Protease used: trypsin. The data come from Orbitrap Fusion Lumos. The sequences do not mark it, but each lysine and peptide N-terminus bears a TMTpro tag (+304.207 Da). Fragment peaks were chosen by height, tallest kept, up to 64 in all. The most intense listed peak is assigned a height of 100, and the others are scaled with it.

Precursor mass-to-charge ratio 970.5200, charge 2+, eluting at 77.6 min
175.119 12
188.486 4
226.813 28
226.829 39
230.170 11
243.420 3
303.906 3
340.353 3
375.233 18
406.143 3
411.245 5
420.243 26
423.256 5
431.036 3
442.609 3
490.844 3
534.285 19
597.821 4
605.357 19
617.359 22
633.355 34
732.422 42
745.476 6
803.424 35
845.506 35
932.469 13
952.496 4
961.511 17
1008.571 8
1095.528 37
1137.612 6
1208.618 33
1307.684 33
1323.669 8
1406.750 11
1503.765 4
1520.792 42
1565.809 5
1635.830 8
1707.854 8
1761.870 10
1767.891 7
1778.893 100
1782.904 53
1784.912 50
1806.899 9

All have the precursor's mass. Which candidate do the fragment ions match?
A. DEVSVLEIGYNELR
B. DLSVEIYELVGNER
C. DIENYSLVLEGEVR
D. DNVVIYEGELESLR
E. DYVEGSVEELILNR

D, sequence DNVVIYEGELESLR. b and y ions that find a matching peak: 3 for A, 3 for B, 3 for C, 19 for D and 3 for E.

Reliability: confident
Peak labels:
175.119  y1
375.233  y3
420.243  b1
534.285  b2
605.357  a3
617.359  y5
633.355  b3
732.422  b4
803.424  y7
845.506  b5
932.469  y8
961.511  parent-H2O++
1008.571  b6
1095.528  y9
1137.612  b7
1208.618  y10
1307.684  y11
1323.669  b9
1406.750  y12
1503.765  y13-NH3
1520.792  y13
1565.809  b11
1635.830  b12-NH3